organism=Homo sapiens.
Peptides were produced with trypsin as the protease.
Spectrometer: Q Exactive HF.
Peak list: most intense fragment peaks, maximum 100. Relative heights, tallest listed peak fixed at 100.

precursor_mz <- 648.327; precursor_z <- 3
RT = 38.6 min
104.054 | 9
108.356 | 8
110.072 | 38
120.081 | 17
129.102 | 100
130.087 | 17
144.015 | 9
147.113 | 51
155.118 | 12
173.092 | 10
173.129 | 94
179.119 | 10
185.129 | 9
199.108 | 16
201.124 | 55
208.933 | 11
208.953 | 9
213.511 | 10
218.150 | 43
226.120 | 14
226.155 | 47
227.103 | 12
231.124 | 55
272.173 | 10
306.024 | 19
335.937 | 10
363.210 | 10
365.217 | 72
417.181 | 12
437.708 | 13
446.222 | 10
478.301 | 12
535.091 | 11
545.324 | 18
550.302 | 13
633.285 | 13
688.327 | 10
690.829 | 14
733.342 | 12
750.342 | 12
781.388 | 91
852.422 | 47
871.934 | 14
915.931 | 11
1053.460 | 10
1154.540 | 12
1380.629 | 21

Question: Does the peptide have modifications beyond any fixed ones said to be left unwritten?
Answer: No modifications to list.

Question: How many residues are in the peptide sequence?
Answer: 18 residues.

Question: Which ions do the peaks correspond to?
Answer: 104.054 = imm. M, 110.072 = imm. H, 120.081 = imm. F, 129.102 = y1-H2O, 130.087 = y1-NH3, 147.113 = y1, 173.092 = internal TA, 173.129 = a2, 199.108 = internal PE-CO, 201.124 = b2, 218.150 = y2, 226.155 = internal PK, 227.103 = internal PE, 363.210 = internal PKH, 365.217 = y3, 417.181 = internal GMDI, 478.301 = y4, 545.324 = b5-H2O, 633.285 = y12-H2O++, 690.829 = y13++, 733.342 = b14++, 750.342 = y14-H2O++, 781.388 = y7, 852.422 = y8, 871.934 = y16++, 1154.540 = y11, 1380.629 = y13

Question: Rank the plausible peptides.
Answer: LSPKHPESNTAGMDIFAK
Conf.: very high, 99%
Other contenders: -

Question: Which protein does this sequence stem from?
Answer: Chloride intracellular channel protein 4 (CLIC4, Q9Y696), residues 107 to 124.

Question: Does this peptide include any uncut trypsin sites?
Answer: Missed sites: 1, after K4.

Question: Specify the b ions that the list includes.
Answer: b2 and b14.

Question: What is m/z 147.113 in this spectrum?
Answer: Peak at m/z 147.113, assigned y1: the last residue (K), charge 1+.